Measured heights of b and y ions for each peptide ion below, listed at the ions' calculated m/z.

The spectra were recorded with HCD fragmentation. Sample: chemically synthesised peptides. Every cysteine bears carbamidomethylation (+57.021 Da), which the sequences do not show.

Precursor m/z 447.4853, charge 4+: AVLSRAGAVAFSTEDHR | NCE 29
• 156.5926 — 6 y2++
• 171.1128 — 42 b2
• 175.1190 — 16 y1
• 214.1060 — 2 y3++
• 278.6273 — 3 y4++
• 284.1969 — 3 b3
• 312.1779 — 61 y2
• 328.1979 — 5 b7++
• 329.1512 — 19 y5++
• 363.7165 — 11 b8++
• 372.6672 — 34 y6++
• 413.2507 — 2 b9++
• 427.2048 — 17 y3
• 446.2014 — 33 y7++
• 481.7200 — 15 y8++
• 501.9148 — 13 y14+++
• 531.2542 — 2 y9++
• 539.6095 — 53 y15+++
• 556.2474 — 25 y4
• 572.6323 — 6 y16+++
• 655.3886 — 55 b7
• 657.2951 — 51 y5
• 708.8525 — 3 y13++
• 726.4257 — 100 b8
• 744.3271 — 97 y6
• 752.3686 — 3 y14++
• 825.4941 — 11 b9
• 891.3955 — 33 y7
• 896.5312 — 3 b10
• 962.4326 — 12 y8

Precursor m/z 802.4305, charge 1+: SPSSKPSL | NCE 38
• 185.0921 — 100 b2
• 219.1339 — 9 y2
• 272.1241 — 48 b3
• 316.1867 — 45 y3
• 359.1561 — 21 b4
• 444.2816 — 18 y4
• 487.2511 — 36 b5

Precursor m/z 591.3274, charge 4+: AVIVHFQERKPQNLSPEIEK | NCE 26
• 147.1128 — 7 y1
• 171.1128 — 22 b2
• 276.1554 — 2 y2
• 284.1969 — 9 b3
• 308.1711 — 3 y5++
• 389.2395 — 2 y3
• 516.6196 — 1 b13+++
• 518.2820 — 1 y4
• 529.2798 — 2 y9++
• 577.8062 — 2 y10++
• 583.3250 — 6 b15+++
• 614.9951 — 6 y15+++
• 615.3348 — 15 y5
• 615.6758 — 3 b16+++
• 658.6901 — 2 b17+++
• 660.6815 — 35 y16+++
• 693.7042 — 39 y17+++
• 702.3668 — 7 y6
• 731.3989 — 100 y18+++
• 764.4218 — 5 y19+++
• 815.4509 — 1 y7
• 848.4548 — 2 y14++
• 874.4838 — 1 b15++
• 921.9891 — 3 y15++
• 987.5314 — 1 b17++
• 990.5185 — 1 y16++

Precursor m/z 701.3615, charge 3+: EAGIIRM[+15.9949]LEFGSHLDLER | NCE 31
• 175.1190 — 66 y1
• 201.0870 — 20 b2
• 258.1085 — 24 b3
• 304.1616 — 7 y2
• 371.1925 — 14 b4
• 391.7114 — 85 y6++
• 417.2456 — 54 y3
• 435.2274 — 41 y7++
• 463.7382 — 30 y8++
• 532.2725 — 68 y4
• 537.2723 — 88 y9++
• 645.3566 — 100 y5
• 658.3357 — 27 y11++
• 729.3639 — 29 b13++
• 782.4155 — 36 y6
• 809.9039 — 12 y13++
• 843.4194 — 32 b15++
• 869.4476 — 26 y7
• 926.4690 — 51 y8
• 951.4987 — 35 y16++
• 964.4827 — 21 b17++
• 987.0173 — 13 y17++
• 1029.5398 — 30 b9
• 1073.5375 — 25 y9

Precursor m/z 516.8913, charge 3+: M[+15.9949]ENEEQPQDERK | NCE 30
• 147.1128 — 4 y1
• 152.1106 — 2 y2++
• 277.0853 — 11 b2
• 303.2139 — 6 y2
• 386.7010 — 100 y6++
• 391.1282 — 5 b3
• 432.2565 — 12 y3
• 450.7303 — 6 y7++
• 515.2516 — 12 y8++
• 520.1708 — 13 b4
• 547.2834 — 21 y4
• 579.7729 — 13 y9++
• 636.7944 — 42 y10++
• 649.2134 — 13 b5
• 675.3420 — 11 y5
• 701.3157 — 13 y11++
• 772.3948 — 68 y6
• 777.2720 — 5 b6
• 900.4534 — 5 y7

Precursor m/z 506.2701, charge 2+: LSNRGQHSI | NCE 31
• 110.0706 — 43 imm. H
• 132.1019 — 9 y1
• 201.1234 — 13 b2
• 219.1339 — 39 y2
• 356.1928 — 17 y3
• 397.2068 — 83 b7++
• 406.2121 — 9 y7++
• 440.7228 — 100 b8++
• 449.7281 — 74 y8++
• 656.3475 — 84 b6
• 793.4064 — 31 b7
• 811.4169 — 14 y7
• 898.4490 — 28 y8

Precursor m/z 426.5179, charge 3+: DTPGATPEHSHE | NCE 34
• 148.0604 — 84 y1
• 217.0819 — 44 b2
• 285.1194 — 46 y2
• 368.1565 — 55 y6++
• 372.1514 — 35 y3
• 418.6803 — 20 y7++
• 482.7096 — 32 y9++
• 509.2103 — 36 y4
• 531.2360 — 39 y10++
• 735.3057 — 100 y6

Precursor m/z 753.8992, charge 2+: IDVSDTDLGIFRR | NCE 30
• 175.1190 — 12 y1
• 229.1183 — 10 b2
• 328.1867 — 4 b3
• 381.2427 — 39 y6++
• 438.7561 — 2 y7++
• 478.2885 — 1 y3
• 489.2800 — 51 y8++
• 530.2457 — 3 b5
• 546.7935 — 2 y9++
• 590.3094 — 3 y10++
• 639.8437 — 100 y11++
• 648.3940 — 3 y5
• 697.3572 — 5 y12++
• 746.3203 — 10 b7
• 761.4781 — 23 y6
• 1179.6117 — 2 y10
• 1332.6794 — 3 b12

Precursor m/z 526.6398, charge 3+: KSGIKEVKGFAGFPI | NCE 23
• 132.1019 — 1 y1
• 216.1343 — 1 b2
• 229.1547 — 53 y2
• 322.1923 — 1 b6++
• 371.7265 — 1 b7++
• 376.2231 — 1 y3
• 386.2398 — 1 b4
• 433.2445 — 1 y4
• 435.7740 — 1 b8++
• 464.2847 — 1 b9++
• 468.2711 — 1 y9++
• 514.3348 — 1 b5
• 537.8190 — 1 b10++
• 573.3375 — 1 b11++
• 601.8482 — 3 b12++
• 643.3774 — 1 b6
• 653.3819 — 1 y12++
• 675.3824 — 100 b13++
• 681.8926 — 1 y13++
• 708.3715 — 1 y7
• 723.9088 — 1 b14++
• 725.4086 — 1 y14++
• 742.4457 — 1 b7
• 870.5407 — 1 b8
• 1074.6306 — 1 b10